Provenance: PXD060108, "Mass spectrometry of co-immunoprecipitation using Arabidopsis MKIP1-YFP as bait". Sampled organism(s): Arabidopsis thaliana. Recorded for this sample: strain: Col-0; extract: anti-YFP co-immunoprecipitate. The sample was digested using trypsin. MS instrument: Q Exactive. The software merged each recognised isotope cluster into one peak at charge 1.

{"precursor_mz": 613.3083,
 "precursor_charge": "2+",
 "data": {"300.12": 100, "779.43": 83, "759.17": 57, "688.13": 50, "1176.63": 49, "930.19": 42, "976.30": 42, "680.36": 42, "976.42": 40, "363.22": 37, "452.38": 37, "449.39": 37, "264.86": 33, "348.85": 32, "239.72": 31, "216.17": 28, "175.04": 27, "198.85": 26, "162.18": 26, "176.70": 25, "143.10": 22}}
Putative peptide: [Acetyl]-AEGFVSFGLEK
Match probability: 90%
Alternatives: nothing close
PTMs: acetylation on the N-terminus | Chemical formula: C57H84N12O18 | Precursor error: -0.5 ppm | Bonds covered: 3 of 10 | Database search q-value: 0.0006 | Residues the ladder does not order: A1-G3, S6-K11
Marked peaks: {"y6": 680.36, "y7": 779.43, "b3": 300.12}